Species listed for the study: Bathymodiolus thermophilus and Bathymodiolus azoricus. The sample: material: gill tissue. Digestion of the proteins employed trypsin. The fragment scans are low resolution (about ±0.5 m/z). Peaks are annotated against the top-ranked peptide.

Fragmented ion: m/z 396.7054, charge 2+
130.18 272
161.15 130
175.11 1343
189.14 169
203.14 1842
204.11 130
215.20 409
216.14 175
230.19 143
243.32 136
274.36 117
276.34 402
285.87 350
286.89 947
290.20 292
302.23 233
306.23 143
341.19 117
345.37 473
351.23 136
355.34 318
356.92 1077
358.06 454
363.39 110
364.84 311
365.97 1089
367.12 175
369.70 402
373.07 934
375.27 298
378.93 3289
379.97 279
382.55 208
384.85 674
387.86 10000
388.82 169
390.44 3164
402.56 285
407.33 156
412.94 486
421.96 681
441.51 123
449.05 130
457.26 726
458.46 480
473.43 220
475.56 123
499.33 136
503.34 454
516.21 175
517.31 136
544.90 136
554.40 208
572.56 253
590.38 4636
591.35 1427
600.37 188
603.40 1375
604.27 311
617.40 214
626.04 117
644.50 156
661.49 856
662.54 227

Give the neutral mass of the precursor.
791.396 Da, obtained as 2 × (m/z − 1.00728).

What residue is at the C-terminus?
R, arginine.

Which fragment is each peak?
345.37 (y(3)); 503.34 (y(5)); 590.38 (y(6)); 661.49 (y(7)); 203.14 (b(2)); 290.20 (b(3)); 286.89 (y(6)-H2O++); 373.07 (b(4)-H2O); 175.11 (a(2) or y(1)); 387.86 (precursor-H2O++); 591.35 (y(6) isotope); 662.54 (y(7) isotope)

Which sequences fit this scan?
MASTGAVR (prob. 99%)

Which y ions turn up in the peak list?
y3, y5, y6 and y7.

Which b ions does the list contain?
b2 and b3.